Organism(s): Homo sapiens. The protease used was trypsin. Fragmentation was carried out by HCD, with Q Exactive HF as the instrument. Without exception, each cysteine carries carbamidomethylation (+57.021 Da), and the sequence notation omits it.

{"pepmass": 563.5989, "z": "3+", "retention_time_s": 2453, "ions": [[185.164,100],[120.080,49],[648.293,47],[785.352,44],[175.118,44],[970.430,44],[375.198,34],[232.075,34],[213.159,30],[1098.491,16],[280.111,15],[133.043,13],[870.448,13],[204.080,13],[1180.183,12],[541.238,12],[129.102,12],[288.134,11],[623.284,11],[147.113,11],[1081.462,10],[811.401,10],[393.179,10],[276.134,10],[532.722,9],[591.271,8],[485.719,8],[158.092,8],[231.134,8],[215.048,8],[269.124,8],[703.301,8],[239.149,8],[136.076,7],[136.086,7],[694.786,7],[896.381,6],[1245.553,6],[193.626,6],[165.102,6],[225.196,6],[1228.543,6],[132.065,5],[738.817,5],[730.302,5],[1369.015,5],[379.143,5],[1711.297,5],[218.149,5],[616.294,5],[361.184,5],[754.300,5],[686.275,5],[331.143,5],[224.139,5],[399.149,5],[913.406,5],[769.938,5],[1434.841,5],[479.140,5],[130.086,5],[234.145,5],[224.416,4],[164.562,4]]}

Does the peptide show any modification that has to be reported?
No modification to report.

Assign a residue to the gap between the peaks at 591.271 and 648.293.
The match is glycine (G): gap 57.022, residue mass 57.021.

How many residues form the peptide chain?
Number of residues: 15.

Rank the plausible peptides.
  LVACFQGQHGTDAER, secure

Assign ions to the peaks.
imm F = 120.080; imm C(cam) = 133.043; y1-NH3 = 158.092; y1 = 175.118; a2 = 185.164; int AC-CO = 204.080; b2 = 213.159; int AC = 232.075; int FQ = 276.134; int VAC = 331.143; y3 = 375.198; int ACF = 379.143; y7++ = 393.179; y9++ = 485.719; y5 = 591.271; y11++ = 623.284; y6 = 648.293; y12-NH3++ = 694.786; y12++ = 703.301; y13-NH3++ = 730.302; y13++ = 738.817; y7 = 785.352; y8-NH3 = 896.381; y8 = 913.406; y9 = 970.430; y10-NH3 = 1081.462; y10 = 1098.491; y11 = 1245.553